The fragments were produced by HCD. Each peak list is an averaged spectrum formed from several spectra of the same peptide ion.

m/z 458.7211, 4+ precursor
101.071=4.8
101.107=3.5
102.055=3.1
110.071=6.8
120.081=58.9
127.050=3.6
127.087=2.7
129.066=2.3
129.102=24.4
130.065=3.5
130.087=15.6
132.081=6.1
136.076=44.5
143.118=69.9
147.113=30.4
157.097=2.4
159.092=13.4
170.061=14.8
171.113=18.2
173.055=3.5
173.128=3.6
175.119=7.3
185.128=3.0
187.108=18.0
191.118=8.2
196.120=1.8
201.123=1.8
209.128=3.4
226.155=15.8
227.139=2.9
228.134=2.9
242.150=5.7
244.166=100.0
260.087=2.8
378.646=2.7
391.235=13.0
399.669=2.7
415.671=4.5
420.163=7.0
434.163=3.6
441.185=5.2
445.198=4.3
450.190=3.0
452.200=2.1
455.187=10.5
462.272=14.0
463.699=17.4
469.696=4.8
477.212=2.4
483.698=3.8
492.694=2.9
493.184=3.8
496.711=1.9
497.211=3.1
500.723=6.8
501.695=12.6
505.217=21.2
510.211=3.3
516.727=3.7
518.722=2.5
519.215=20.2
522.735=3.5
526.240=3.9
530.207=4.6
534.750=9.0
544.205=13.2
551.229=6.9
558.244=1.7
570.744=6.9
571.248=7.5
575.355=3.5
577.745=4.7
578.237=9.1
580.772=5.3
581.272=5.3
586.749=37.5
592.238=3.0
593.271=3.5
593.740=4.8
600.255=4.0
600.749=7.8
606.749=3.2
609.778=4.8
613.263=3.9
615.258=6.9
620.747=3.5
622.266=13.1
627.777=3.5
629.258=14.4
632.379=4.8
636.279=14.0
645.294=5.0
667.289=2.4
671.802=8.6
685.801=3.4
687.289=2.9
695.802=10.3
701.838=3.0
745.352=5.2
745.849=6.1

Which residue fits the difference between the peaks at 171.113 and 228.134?
The separation is 57.021, consistent with glycine (G) at residue mass 57.021.

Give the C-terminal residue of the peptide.
Lysine (K).

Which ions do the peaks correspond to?
101.07,Imm-Q
101.11,Imm-K
120.08,Imm-F
129.10,y1-18
130.09,y1-17
136.08,Imm-Y
143.12,a2
147.11,y1
157.10,internal-VG
171.11,b2
173.06,internal-GD
173.13,internal-SL-28
185.13,internal-IA
196.12,y3(2+)
201.12,internal-SL
226.16,y2-18
227.14,y2-17
228.13,b3
242.15,internal-GIA
244.17,y2
260.09,internal-GDS
391.24,y3
462.27,y4
477.21,internal-QQYG
575.36,y5
632.38,y6
645.29,y11(2+)
701.84,y12(2+)
745.35,y13(2+)
745.85,y13(2+) isotope

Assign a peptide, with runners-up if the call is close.
AVGDSLEAQQYGIAFPK + a potassium ion in place of a proton (+37.956 Da) (site open)
How sure: 0.99

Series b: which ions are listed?
b2 and b3.

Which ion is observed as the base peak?
m/z 244.166 corresponds to y2, i.e. the last 2 residues (PK), charge 1+.